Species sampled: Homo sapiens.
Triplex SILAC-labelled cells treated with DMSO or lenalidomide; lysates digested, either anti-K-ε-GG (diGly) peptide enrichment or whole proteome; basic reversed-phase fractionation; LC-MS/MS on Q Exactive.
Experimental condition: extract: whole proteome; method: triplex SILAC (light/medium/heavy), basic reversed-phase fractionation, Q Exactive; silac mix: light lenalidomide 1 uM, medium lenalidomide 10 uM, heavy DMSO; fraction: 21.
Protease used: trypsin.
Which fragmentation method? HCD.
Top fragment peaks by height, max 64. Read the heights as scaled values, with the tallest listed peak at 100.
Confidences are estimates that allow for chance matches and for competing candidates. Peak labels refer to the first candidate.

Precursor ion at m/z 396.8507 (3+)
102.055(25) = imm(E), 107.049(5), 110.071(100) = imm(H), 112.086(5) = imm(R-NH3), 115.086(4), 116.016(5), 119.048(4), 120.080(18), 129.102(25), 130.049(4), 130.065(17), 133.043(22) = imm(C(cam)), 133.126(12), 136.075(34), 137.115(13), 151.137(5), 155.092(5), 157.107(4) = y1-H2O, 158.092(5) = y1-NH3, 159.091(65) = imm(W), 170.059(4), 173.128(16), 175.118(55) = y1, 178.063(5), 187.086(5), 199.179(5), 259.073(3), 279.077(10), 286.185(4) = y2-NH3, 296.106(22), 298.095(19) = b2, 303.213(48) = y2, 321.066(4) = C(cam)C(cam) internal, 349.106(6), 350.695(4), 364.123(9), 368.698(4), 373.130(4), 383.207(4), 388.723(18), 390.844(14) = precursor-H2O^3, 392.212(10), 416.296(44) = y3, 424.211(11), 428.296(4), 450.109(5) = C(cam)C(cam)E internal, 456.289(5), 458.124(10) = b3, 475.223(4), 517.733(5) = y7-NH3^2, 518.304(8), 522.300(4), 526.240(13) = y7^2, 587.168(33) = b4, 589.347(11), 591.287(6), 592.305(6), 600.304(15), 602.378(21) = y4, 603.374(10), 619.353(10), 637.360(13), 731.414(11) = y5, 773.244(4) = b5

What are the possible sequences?
* HC(cam)C(cam)EWIKR - 99%